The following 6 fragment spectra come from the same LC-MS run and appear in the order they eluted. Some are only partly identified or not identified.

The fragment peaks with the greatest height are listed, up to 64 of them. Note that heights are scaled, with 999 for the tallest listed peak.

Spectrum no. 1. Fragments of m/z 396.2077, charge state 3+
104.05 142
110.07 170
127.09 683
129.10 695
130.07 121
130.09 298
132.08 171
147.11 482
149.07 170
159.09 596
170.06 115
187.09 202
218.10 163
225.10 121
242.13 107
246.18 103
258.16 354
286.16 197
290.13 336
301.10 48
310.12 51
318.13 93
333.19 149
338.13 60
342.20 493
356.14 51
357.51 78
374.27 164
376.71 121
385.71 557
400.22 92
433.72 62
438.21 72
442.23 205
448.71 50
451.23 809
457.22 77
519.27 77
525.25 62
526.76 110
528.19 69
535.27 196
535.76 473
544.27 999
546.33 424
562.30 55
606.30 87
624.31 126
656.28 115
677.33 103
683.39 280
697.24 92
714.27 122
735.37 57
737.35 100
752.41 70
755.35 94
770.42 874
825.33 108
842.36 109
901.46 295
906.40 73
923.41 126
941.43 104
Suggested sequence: VWMSHGDKVK
Probability: 99%
Molecular formula: C53H83N15O14S
Bond coverage: 8 of 9
Fragment ions:
m/z 104.05: immonium M
m/z 110.07: immonium H
m/z 129.10: y1-H2O
m/z 130.09: y1-NH3
m/z 147.11: y1
m/z 159.09: immonium W
m/z 225.10: internal SH
m/z 246.18: y2
m/z 258.16: a2
m/z 286.16: b2
m/z 290.13: internal WM-CO
m/z 310.12: internal HGD
m/z 318.13: internal WM
m/z 333.19: y6-H2O²⁺
m/z 338.13: internal MSH-H2O
m/z 342.20: y6²⁺
m/z 356.14: internal MSH
m/z 374.27: y3
m/z 376.71: y7-H2O²⁺
m/z 385.71: y7²⁺
m/z 400.22: internal GDKV
m/z 438.21: internal HGDK
m/z 442.23: y8-H2O²⁺
m/z 451.23: y8²⁺
m/z 535.27: y9-H2O²⁺
m/z 535.76: y9-NH3²⁺
m/z 544.27: y9²⁺
m/z 546.33: y5
m/z 683.39: y6
m/z 752.41: y7-H2O
m/z 770.42: y7
m/z 901.46: y8
m/z 923.41: b8-H2O
m/z 941.43: b8

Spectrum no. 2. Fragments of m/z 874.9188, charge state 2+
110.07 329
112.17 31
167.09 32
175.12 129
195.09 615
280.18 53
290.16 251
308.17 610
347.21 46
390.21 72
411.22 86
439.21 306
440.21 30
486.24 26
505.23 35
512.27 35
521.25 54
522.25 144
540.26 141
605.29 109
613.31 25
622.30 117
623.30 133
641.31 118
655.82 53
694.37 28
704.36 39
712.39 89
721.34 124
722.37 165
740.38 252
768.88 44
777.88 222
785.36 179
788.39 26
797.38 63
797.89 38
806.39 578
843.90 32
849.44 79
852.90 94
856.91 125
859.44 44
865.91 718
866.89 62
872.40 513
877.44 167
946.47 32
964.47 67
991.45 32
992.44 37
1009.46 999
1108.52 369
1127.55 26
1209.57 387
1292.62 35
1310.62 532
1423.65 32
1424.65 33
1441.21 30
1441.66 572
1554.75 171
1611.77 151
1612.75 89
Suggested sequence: HGIMTTVHSYTMSQR
Probability: 99%
Molecular formula: C73H117N23O23S2
Bond coverage: 13 of 14
Fragment ions:
m/z 110.07: immonium H
m/z 167.09: a2
m/z 175.12: y1
m/z 195.09: b2
m/z 280.18: a3
m/z 290.16: b3-H2O
m/z 308.17: b3
m/z 390.21: y3
m/z 411.22: a4
m/z 439.21: b4
m/z 505.23: y8²⁺
m/z 512.27: a5
m/z 521.25: y4
m/z 522.25: b5-H2O
m/z 540.26: b5
m/z 605.29: y10²⁺
m/z 613.31: a6
m/z 622.30: y5
m/z 623.30: b6-H2O
m/z 641.31: b6
m/z 655.82: y11²⁺
m/z 712.39: a7
m/z 721.34: y12²⁺
m/z 722.37: b7-H2O
m/z 740.38: b7
m/z 768.88: y13-H2O²⁺
m/z 777.88: y13²⁺
m/z 785.36: y6
m/z 797.38: y14-H2O²⁺
m/z 806.39: y14²⁺
m/z 849.44: a8
m/z 865.91: parent-H2O²⁺
m/z 872.40: y7
m/z 877.44: b8
m/z 946.47: b9-H2O
m/z 964.47: b9
m/z 991.45: y8-H2O
m/z 992.44: y8-NH3
m/z 1009.46: y8
m/z 1108.52: y9
m/z 1209.57: y10
m/z 1292.62: y11-H2O
m/z 1310.62: y11
m/z 1423.65: y12-H2O
m/z 1424.65: y12-NH3
m/z 1441.66: y12
m/z 1554.75: y13
m/z 1611.77: y14

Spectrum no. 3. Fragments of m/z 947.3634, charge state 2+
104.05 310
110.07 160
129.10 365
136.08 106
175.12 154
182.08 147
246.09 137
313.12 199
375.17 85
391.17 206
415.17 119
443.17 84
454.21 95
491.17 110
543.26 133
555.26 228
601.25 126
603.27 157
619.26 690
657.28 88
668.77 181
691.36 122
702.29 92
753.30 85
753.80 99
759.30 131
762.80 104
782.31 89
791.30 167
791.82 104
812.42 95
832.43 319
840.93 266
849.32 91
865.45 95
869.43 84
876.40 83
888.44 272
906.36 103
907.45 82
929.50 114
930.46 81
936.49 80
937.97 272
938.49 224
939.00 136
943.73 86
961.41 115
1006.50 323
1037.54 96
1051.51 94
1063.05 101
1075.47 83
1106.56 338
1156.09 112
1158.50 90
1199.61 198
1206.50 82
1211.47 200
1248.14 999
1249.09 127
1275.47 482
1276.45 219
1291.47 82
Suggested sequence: KDM[Oxidation]PMPGGMGGMGGM[Oxidation]GGMY
Probability: 30%
Not ruled out: KDM[Oxidation]PMPGGMGGM[Oxidation]GGMGGMY, 30%; KDMPM[Oxidation]PGGMGGM[Oxidation]GGMGGMY, 15%; KDMPM[Oxidation]PGGMGGMGGM[Oxidation]GGMY, 15%
The doubt is over which residue is modified.
Fragment ions, assuming the first:
m/z 104.05: immonium M
m/z 136.08: immonium Y
m/z 182.08: y1
m/z 246.09: internal GGM
m/z 313.12: y2
m/z 391.17: b3
m/z 555.26: b5-CH4SO
m/z 601.25: b5-H2O
m/z 619.26: b5
m/z 753.80: b16-H2O²⁺
m/z 762.80: b16²⁺
m/z 782.31: b17-H2O²⁺
m/z 791.30: b17²⁺
m/z 961.41: b9
m/z 1211.47: y14-CH4SO
m/z 1275.47: y14
Likely co-fragmented peptide: KSQTFTTAADNQPSVSIHVLQGERPMASDNMTLGR, charge 4, m/z 947.72; its peaks: y1 175.12, y6 691.36, b8 865.45, b9 936.49, b10 1051.51

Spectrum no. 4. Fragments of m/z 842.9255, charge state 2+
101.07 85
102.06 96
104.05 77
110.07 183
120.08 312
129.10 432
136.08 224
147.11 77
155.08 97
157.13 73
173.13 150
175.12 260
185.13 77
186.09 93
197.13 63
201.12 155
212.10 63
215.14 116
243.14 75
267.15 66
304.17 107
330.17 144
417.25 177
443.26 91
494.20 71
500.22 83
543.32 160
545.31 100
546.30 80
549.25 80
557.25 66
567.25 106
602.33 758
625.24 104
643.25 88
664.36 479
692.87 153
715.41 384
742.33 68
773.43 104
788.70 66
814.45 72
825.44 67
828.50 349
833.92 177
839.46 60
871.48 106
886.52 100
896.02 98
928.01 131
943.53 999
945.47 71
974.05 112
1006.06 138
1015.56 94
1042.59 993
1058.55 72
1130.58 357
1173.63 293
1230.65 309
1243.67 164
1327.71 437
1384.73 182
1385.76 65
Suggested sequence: GGADGPGMVDLLGQLER
Probability: 99%
Molecular formula: C70H117N21O25S
Bond coverage: 14 of 16
Fragment ions:
m/z 101.07: immonium Q
m/z 102.06: immonium E
m/z 104.05: immonium M
m/z 155.08: internal GP
m/z 175.12: y1
m/z 186.09: b3
m/z 212.10: internal GPG
m/z 215.14: internal LE-CO
m/z 243.14: internal LE
m/z 304.17: y2
m/z 417.25: y3
m/z 494.20: b7-H2O
m/z 500.22: internal PGMVD
m/z 545.31: y4
m/z 602.33: y5
m/z 625.24: b8-H2O
m/z 643.25: b8
m/z 664.36: y12²⁺
m/z 692.87: y13²⁺
m/z 715.41: y6
m/z 828.50: y7
m/z 833.92: parent-H2O²⁺
m/z 943.53: y8
m/z 1042.59: y9
m/z 1173.63: y10
m/z 1230.65: y11
m/z 1327.71: y12
m/z 1384.73: y13

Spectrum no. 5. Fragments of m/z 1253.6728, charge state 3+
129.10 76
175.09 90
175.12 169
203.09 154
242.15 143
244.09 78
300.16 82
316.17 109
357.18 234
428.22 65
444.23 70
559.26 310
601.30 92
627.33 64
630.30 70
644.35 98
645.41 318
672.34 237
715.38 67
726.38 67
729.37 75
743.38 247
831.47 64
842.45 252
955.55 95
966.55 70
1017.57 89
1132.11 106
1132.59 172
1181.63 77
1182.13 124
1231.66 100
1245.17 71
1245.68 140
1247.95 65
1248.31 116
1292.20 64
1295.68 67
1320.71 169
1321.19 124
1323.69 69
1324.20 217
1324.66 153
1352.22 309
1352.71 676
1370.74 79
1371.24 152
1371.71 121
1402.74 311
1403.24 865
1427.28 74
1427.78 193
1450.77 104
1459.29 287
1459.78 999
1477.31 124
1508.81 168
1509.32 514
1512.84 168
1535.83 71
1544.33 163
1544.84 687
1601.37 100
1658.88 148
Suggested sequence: AMLQDIAVLTGGQVVSEDM[Oxidation]GIKLENISVADLGTAKR
Probability: 90%
Molecular formula: C160H276N44O55S2
Bond coverage: 17 of 35
Fragment ions:
m/z 175.09: a2
m/z 175.12: y1
m/z 203.09: b2
m/z 300.16: internal DIA
m/z 316.17: b3
m/z 357.18: internal LQD
m/z 428.22: internal QDIA
m/z 444.23: b4
m/z 559.26: b5
m/z 644.35: a6
m/z 645.41: y6
m/z 672.34: b6
m/z 715.38: a7
m/z 743.38: b7
m/z 831.47: y8
m/z 842.45: b8
m/z 955.55: b9
m/z 966.55: y18²⁺
m/z 1017.57: y10
m/z 1132.11: y21²⁺
m/z 1181.63: y22²⁺
m/z 1182.13: y22²⁺+i
m/z 1323.69: y25²⁺
m/z 1352.22: y26²⁺
m/z 1352.71: y26²⁺+i
m/z 1370.74: y27-CH4SO²⁺
m/z 1371.24: y27-CH4SO²⁺+i
m/z 1371.71: b26²⁺
m/z 1402.74: y27²⁺
m/z 1403.24: y27²⁺+i
m/z 1427.28: y28-CH4SO²⁺
m/z 1427.78: y28-CH4SO²⁺+i
m/z 1450.77: y28-NH3²⁺
m/z 1459.29: y28²⁺
m/z 1508.81: y29²⁺
m/z 1509.32: y29²⁺+i
m/z 1535.83: y30-NH3²⁺
m/z 1544.33: y30²⁺

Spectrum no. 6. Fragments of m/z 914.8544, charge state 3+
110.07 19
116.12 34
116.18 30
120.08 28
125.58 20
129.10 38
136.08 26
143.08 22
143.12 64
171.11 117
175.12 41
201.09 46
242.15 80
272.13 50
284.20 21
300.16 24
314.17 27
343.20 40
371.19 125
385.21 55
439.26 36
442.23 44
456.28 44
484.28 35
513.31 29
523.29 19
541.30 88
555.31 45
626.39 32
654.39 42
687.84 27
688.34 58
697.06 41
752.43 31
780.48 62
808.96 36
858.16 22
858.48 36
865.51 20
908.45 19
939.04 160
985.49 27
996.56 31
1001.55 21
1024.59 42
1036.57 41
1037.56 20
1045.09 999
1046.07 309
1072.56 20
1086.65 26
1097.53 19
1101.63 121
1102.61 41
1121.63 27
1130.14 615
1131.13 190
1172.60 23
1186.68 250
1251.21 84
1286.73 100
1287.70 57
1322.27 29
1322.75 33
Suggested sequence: VAAELGLPDFIIWRHPFPGPGLAIR
Probability: 99%
Molecular formula: C132H200N34O30
Bond coverage: 15 of 24
Fragment ions:
m/z 110.07: immonium H
m/z 120.08: immonium F
m/z 143.08: internal AA
m/z 143.12: a2
m/z 171.11: b2
m/z 175.12: y1
m/z 201.09: internal AE
m/z 242.15: b3
m/z 272.13: internal AAE
m/z 284.20: internal LGL
m/z 300.16: internal ELG
m/z 314.17: internal AEL
m/z 343.20: a4
m/z 371.19: b4
m/z 385.21: internal AAEL
m/z 456.28: a5
m/z 484.28: b5
m/z 513.31: a6
m/z 523.29: b6-H2O
m/z 541.30: b6
m/z 626.39: y6
m/z 654.39: b7
m/z 752.43: y13²⁺
m/z 780.48: y8
m/z 808.96: y14²⁺
m/z 865.51: y15²⁺
m/z 939.04: y16²⁺
m/z 996.56: y17²⁺
m/z 1024.59: y10
m/z 1036.57: y18-NH3²⁺
m/z 1045.09: y18²⁺
m/z 1101.63: y19²⁺
m/z 1121.63: y20-NH3²⁺
m/z 1130.14: y20²⁺
m/z 1186.68: y21²⁺
m/z 1251.21: y22²⁺
m/z 1286.73: y23²⁺

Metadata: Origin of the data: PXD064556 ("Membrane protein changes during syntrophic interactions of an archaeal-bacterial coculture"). Species in the dataset: Nitratidesulfovibrio vulgaris str. Hildenborough and Methanococcus maripaludis S2. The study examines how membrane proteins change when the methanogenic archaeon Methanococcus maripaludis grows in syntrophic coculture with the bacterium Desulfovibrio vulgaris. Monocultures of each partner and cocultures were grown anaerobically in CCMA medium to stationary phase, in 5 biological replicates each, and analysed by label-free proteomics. Sample details: material: whole cells; medium: CCMA medium, anaerobic, 37 °C; time: stationary phase. The proteins had been digested by trypsin. Which instrument and fragmentation? Orbitrap Exploris 480 and HCD.